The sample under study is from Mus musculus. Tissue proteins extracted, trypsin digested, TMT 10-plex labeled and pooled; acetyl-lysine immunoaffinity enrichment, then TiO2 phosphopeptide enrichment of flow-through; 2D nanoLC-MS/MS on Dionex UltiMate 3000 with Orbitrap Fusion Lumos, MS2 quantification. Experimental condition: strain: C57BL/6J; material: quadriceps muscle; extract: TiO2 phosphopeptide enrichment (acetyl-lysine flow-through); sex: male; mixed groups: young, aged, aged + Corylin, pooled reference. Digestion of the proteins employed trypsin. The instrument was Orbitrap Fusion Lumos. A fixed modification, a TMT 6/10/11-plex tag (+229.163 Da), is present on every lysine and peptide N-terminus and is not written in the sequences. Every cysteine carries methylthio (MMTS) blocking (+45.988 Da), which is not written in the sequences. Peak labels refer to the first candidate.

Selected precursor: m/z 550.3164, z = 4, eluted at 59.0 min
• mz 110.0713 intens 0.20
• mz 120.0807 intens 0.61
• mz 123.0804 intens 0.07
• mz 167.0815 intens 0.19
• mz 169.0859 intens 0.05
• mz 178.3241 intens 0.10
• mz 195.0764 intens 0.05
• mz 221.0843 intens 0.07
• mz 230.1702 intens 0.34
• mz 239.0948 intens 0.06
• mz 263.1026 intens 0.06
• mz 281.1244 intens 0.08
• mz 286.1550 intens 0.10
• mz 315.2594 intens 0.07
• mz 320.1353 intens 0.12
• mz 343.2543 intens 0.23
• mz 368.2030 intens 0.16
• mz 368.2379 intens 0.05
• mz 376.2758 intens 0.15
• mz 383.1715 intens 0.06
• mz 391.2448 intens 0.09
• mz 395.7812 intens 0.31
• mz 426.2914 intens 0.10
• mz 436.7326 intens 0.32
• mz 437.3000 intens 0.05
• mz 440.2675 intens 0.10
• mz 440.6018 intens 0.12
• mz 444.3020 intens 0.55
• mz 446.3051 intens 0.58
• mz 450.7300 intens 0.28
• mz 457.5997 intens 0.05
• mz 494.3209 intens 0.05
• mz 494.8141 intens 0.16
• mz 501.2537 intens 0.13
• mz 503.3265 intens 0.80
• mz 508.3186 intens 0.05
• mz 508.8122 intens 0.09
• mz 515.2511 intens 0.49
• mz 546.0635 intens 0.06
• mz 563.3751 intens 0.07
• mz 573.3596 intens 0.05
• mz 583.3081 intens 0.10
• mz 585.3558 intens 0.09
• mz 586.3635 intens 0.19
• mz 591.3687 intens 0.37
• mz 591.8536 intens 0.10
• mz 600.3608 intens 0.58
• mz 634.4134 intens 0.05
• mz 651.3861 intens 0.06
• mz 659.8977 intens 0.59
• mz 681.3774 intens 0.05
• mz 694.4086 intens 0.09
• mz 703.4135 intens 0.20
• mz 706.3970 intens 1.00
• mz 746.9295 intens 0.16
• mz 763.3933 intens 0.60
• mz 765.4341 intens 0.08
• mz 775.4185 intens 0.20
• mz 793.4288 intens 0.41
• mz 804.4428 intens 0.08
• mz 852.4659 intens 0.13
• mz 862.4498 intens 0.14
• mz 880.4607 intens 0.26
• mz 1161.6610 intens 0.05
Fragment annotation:
376.2758 y1 +K
395.7812 y3++ +GK
437.3000 y4++ +T[Dehydrated]
494.3209 y5++ +N
586.3635 y7++ +SP
391.2448 y7+++
659.8977 y8++ +F
440.2675 y8+++
703.4135 y9++ +S
746.9295 y10++ +S
804.4428 y11++ +D
343.2543 b1 +L
444.3020 b2 +T
591.3687 b3 +F
706.3970 b4 +D
793.4288 b5 +S
880.4607 b6 +S
651.3861 y8-NH3++
694.4086 y9-H2O++
426.2914 b2-H2O
573.3596 b3-H2O
775.4185 b5-H2O
862.4498 b6-H2O
315.2594 a1
563.3751 a3
765.4341 a5
852.4659 a6
546.0635 parent-NH3++++
263.1026 internal FD
120.0807 imm F
230.1702 intact tag
440.6018 y8+++ isotope
Interpretation: LTFDSSFSPNT[Dehydrated]GKK
Conf.: 0.50
Next best: LTFDSSFS[Dehydrated]PNTGKK (confidence 0.35)
The peaks do not settle the modification site.
Taxon: Mus musculus